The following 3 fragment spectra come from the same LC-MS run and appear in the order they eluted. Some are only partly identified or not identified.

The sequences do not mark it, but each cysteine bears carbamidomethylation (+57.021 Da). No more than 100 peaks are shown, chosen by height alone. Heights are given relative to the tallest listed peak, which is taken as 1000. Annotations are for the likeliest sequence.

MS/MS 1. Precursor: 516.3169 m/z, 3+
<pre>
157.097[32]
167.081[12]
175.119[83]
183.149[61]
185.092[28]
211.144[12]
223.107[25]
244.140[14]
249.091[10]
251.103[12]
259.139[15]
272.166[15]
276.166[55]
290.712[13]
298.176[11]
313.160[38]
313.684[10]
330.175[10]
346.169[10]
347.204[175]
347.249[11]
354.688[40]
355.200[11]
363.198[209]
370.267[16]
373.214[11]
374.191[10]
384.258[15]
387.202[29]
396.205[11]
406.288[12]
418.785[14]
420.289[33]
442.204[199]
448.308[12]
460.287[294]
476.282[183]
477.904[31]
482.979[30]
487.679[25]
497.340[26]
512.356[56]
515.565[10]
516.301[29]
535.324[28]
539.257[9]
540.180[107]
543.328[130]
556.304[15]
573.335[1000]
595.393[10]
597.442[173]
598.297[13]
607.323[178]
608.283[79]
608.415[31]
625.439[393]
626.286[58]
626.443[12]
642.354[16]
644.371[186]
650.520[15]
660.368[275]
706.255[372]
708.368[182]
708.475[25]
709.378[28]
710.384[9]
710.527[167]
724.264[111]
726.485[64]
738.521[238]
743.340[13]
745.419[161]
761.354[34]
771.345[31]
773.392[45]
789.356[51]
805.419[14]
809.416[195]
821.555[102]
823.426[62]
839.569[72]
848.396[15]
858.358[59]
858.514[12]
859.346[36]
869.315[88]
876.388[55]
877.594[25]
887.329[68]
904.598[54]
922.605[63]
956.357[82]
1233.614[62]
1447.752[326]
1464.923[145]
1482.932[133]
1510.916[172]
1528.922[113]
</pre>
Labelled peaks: 175.119 is y1 +R; 276.166 is y2 +T; 347.204 is y3 +A; 460.287 is y4 +L; 607.323 is y5 +M[Oxidation]; 708.368 is y6 +T; 354.688 is y6++; 809.416 is y7 +T; 512.356 is b5; 625.439 is b6 +I; 738.521 is b7 +L; 839.569 is b8 +T; 420.289 is b8++; 259.139 is y2-NH3; 330.175 is y3-NH3; 543.328 is y5-CH4SO; 644.371 is y6-CH4SO; 745.419 is y7-CH4SO; 396.205 is y7-H2O++; 608.415 is b6-NH3; 821.555 is b8-H2O; 922.605 is b9-H2O; 535.324 is b10-H2O++; 597.442 is a6; 710.527 is a7; 626.443 is b6 13C; 709.378 is y6 13C; 710.384 is y6 13C2
Possible identities: {"K[Methyl]LKGAILTTM[Oxidation]LATR": "about even, 45%", "KLK[Methyl]GAILTTM[Oxidation]LATR": "about even, 45%"}
Observed mass: 1545.929 Da

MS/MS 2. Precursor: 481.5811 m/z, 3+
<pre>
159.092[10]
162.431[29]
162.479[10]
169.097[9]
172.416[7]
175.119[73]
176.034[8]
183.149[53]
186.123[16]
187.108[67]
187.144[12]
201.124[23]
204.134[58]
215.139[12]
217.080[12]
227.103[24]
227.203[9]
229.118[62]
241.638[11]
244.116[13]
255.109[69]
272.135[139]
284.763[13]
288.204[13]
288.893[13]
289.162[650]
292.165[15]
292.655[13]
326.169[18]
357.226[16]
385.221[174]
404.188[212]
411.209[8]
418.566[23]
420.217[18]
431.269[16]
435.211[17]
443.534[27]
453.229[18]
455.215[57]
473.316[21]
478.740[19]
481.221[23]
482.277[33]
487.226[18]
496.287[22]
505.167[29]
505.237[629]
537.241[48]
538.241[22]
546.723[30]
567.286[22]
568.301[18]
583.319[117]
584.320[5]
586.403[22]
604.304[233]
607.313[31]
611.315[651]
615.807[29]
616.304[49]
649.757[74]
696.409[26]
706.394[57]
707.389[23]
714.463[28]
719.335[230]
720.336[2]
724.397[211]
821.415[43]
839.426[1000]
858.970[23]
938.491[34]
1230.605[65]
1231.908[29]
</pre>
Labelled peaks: 175.119 is y1 +R; 289.162 is y2 +N; 404.188 is y3 +N[Deamidated]; 505.237 is y4 +T; 604.304 is y5 +V; 719.335 is y6 +D; 272.135 is b2 +DR; 385.221 is b3 +L; 241.638 is b4++ +P; 611.315 is b5 +E; 724.397 is b6 +L; 839.426 is b7 +D; 420.217 is b7++; 938.491 is b8 +V; 487.226 is y4-H2O; 244.116 is y4-H2O++; 255.109 is b2-NH3; 706.394 is b6-H2O; 821.415 is b7-H2O; 411.209 is b7-H2O++; 357.226 is a3; 583.319 is a5; 201.124 is int. VT; 217.080 is int. TN[Deamidated]; 227.103 is int. PE; 229.118 is int. LD; 455.215 is int. PELD; 496.287 is int. RLPE; 584.320 is a5 13C; 720.336 is y6 13C
Possible identities: {"DRLPELDVTN[Deamidated]NR": "almost certain, 98%"}
PTMs: deamidation on N10 | Precursor error: +3.7 ppm | Bond coverage: 10 of 11 | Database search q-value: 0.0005 | Observed mass: 1441.721 Da

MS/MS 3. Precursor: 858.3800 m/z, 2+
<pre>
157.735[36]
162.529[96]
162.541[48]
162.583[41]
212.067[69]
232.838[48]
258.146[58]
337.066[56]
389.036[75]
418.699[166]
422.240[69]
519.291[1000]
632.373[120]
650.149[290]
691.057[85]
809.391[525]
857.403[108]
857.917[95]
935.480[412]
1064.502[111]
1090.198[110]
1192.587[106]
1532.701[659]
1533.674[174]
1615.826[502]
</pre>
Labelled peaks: 422.240 is y3 +FQK; 519.291 is y4 +P; 632.373 is y5 +L; 935.480 is y8 +SSE; 1192.587 is y10 +QE; 258.146 is y2-NH3; 809.391 is parent-H3PO4++
Possible identities: {"IS[Phospho]NEQESSELPFQK": "highly likely, 90%"}
PTMs: phosphorylation on S2 | Precursor error: +0.2 ppm | Bond coverage: 5 of 13 | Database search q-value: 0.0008 | Observed mass: 1714.745 Da

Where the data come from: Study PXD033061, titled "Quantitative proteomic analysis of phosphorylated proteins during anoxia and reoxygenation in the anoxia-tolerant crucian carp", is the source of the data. In terms of species, the sample is from Carassius carassius. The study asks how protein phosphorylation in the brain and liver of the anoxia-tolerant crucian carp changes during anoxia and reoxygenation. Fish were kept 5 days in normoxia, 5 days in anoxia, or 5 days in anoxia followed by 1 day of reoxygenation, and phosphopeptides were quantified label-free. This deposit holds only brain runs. Sample conditions: material: brain; extract: phosphopeptides (TiO2 enrichment). The protease here was trypsin. The instrument used was Q Exactive.